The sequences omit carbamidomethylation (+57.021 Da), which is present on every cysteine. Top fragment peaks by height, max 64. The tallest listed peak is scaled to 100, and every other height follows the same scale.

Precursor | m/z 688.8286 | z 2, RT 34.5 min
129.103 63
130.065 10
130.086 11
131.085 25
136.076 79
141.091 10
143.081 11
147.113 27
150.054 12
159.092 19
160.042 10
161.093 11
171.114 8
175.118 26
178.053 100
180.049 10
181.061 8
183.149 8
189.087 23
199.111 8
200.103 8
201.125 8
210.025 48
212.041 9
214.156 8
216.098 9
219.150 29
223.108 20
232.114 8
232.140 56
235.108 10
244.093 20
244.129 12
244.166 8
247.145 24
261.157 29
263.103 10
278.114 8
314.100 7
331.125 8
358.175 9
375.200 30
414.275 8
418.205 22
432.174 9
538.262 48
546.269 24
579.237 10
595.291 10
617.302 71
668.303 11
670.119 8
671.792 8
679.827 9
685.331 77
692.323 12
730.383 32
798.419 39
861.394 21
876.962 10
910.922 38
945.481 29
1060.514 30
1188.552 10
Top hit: TSQDFIFYNNK
Confidence: near certain, 99%
Could also be: n/a
Calculated mass: 1375.6408 Da; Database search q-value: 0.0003; Protein: cAMP-binding protein 1 (capA-1, P19198); Residues: 196-206; Organism: Dictyostelium discoideum; Measured neutral mass: 1375.643 Da
Labelled peaks: {"129.103": "y1-H2O", "130.086": "y1-NH3", "136.076": "immonium Y", "147.113": "y1", "161.093": "a2", "189.087": "b2", "244.129": "y2-NH3", "261.157": "y2", "331.125": "int SQD", "358.175": "y3-NH3", "375.200": "y3", "432.174": "b4", "538.262": "y4", "579.237": "b5", "668.303": "y5-NH3", "679.827": "precursor-H2O^2", "685.331": "y5", "692.323": "b6", "798.419": "y6", "945.481": "y7", "1060.514": "y8", "1188.552": "y9"}

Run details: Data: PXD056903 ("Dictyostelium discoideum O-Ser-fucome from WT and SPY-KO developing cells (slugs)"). Origin (species): Dictyostelium discoideum. Experimental condition: strain: AX3; genotype: wild type; treatment: immunoprecipitation with anti-O-Ser-fucose antibody; extract: anti-FOS immunoprecipitate. Enzyme used for proteolysis: trypsin. Fragmentation: HCD; instrument: Q Exactive Plus.